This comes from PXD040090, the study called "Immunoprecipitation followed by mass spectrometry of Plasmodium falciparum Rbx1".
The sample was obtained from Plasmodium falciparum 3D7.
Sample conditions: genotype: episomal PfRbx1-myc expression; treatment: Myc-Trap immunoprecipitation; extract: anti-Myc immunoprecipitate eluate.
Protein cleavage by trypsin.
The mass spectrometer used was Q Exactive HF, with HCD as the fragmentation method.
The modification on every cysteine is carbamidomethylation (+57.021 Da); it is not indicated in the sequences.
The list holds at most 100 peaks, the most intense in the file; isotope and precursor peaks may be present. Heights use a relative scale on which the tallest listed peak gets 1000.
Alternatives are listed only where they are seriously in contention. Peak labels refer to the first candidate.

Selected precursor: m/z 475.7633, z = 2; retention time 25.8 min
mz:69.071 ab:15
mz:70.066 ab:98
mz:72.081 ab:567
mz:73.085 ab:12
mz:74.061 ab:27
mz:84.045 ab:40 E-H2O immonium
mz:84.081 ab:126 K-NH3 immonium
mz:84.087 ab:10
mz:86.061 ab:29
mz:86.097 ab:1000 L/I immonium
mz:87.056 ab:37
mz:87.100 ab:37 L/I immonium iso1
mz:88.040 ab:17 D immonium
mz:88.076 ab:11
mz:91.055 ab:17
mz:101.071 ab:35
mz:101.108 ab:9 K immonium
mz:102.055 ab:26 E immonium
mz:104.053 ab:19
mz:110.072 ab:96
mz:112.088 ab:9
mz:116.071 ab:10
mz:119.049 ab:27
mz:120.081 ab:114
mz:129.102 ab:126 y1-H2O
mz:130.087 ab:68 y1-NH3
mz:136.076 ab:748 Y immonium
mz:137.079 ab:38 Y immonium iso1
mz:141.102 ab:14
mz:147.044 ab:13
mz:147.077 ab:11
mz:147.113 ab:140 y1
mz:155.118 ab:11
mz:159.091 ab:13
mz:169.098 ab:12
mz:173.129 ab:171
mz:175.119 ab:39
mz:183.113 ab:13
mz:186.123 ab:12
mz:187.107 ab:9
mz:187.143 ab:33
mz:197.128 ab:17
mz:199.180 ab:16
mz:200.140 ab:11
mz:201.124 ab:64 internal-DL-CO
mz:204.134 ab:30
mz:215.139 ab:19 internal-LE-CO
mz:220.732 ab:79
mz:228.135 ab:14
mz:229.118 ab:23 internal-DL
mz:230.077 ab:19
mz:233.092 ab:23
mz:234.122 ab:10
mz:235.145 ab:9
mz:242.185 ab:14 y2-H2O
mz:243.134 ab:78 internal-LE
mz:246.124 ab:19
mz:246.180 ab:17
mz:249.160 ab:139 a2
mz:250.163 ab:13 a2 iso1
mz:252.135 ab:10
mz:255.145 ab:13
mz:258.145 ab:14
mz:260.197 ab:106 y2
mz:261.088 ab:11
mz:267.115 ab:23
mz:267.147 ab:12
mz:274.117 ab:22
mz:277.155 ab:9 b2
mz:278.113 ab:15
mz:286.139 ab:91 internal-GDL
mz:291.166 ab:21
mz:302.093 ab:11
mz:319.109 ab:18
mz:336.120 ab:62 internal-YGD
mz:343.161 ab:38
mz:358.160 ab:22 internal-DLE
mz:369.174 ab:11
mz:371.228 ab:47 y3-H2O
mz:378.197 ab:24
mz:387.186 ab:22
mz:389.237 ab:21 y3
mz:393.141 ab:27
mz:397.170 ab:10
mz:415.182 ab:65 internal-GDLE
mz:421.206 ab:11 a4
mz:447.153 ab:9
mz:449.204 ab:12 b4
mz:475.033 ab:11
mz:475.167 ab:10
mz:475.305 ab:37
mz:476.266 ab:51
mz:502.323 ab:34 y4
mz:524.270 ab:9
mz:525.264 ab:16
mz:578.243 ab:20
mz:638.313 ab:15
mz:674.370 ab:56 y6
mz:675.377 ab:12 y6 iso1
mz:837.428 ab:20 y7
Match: LYGDLEIK
Confidence in the match: 99%
Competing matches: none
Mods: none
Formula: C44H71N9O14
Calculated monoisotopic mass: 949.5120 Da
Bond coverage: 6 of 7
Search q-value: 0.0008
Source protein: U5 small nuclear ribonucleoprotein component, putative (PF3D7_1003800, Q8IJZ9)
Position in protein: 829-836
Taxon: Plasmodium falciparum
Measured neutral mass: 949.512 Da